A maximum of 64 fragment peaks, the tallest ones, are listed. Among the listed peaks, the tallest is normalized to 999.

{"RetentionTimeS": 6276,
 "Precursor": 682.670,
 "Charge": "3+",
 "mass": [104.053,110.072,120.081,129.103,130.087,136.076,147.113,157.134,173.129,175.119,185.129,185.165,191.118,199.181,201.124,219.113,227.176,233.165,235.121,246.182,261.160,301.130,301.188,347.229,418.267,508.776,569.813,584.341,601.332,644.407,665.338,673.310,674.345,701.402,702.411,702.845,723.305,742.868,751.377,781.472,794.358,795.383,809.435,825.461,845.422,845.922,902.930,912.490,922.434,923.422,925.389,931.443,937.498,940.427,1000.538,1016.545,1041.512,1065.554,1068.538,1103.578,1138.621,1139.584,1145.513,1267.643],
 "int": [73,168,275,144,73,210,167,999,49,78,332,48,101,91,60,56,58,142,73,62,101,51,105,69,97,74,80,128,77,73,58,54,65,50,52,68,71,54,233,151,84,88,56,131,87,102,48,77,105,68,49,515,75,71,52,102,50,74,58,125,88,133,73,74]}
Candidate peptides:
1. ALGDTSPHQAMQEYVATVK: 99%
Modifications: none | Formula: C88H140N24O30S | Theoretical neutral mass: 2044.9888 Da
Fragment assignments:
104.053  immonium M
110.072  immonium H
129.103  y1-18
130.087  y1-17
136.076  immonium Y
147.113  y1
157.134  a2
185.129  b2
201.124  y4-17^2
235.121  PH internal
246.182  y2
347.229  y3
418.267  y4
702.845  y12^2
742.868  y13-17^2
751.377  y13^2
809.435  y7
845.422  y15^2
845.922  y15^2 isotope
902.930  y16^2
922.434  y17-18^2
931.443  y17^2
937.498  y8
1068.538  y9
1139.584  y10
1267.643  y11

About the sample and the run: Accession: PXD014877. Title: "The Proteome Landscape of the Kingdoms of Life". Recorded for this sample: organism: Gallus gallus; fraction: high-pH fraction 7. Enzymatic digestion was performed using trypsin. Instrument: Q Exactive (fragmentation by HCD).